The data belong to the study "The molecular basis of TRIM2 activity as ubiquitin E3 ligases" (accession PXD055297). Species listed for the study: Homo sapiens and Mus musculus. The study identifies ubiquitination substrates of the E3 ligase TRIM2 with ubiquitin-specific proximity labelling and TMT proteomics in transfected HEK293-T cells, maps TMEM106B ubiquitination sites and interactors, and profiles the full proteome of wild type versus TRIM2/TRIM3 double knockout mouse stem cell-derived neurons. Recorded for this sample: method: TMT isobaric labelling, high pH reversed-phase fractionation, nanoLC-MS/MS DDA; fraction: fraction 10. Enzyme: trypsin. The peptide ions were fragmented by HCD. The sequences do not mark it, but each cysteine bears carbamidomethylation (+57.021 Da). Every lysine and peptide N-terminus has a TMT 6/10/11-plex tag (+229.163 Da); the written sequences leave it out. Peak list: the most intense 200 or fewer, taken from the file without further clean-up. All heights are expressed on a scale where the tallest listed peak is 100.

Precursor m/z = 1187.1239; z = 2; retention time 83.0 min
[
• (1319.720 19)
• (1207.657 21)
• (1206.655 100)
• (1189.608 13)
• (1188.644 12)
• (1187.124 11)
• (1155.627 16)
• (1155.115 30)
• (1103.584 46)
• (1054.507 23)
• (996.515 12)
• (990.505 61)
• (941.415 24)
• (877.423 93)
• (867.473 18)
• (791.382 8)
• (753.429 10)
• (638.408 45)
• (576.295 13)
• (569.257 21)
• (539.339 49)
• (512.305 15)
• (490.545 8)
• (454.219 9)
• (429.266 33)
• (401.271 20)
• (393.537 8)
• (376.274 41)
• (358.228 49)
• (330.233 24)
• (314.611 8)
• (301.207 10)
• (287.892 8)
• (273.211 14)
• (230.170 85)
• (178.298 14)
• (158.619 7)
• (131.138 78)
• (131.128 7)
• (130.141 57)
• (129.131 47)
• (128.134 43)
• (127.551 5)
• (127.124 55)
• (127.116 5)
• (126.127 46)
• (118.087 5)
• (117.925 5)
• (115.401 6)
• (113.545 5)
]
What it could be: {"QAM(+15.99)SYDLLPIENDVYK": "confident"}
PTMs: oxidation on M3
Calculated monoisotopic mass: 2372.2339 Da
Intensity explained: 88%
Bonds covered: 12 of 15
From protein: Syntaxin-binding protein 1 (STXBP1, P61764)
Residues: 250-265
Organism: Homo sapiens
Observed mass: 2372.233 Da
Residues the ladder does not order: S4-D6, P9-I10
Labelled peaks:
* 376.274 = y1+
* 539.339 = y2+
* 638.408 = y3+
* 753.429 = y4+
* 867.473 = y5+
* 996.515 = y6+
* 1206.655 = y8+
* 1319.720 = y9+
* 358.228 = b1+
* 429.266 = b2+
* 576.295 = b3+
* 941.415 = b6+
* 1054.507 = b7+
* 1189.608 = y8-NH3+
* 512.305 = b3-CH4SO+
* 877.423 = b6-CH4SO+
* 990.505 = b7-CH4SO+
* 1103.584 = b8-CH4SO+
* 330.233 = a1+
* 401.271 = a2+
* 1155.115 = parent-CH4SO++
* 1187.124 = parent++
* 569.257 = PIEND internal
* 230.170 = intact tag
* 126.127 = reporter ion
* 127.124 = reporter ion
* 128.134 = reporter ion
* 129.131 = reporter ion
* 130.141 = reporter ion
* 131.138 = reporter ion
* 1207.657 = y8+ iso1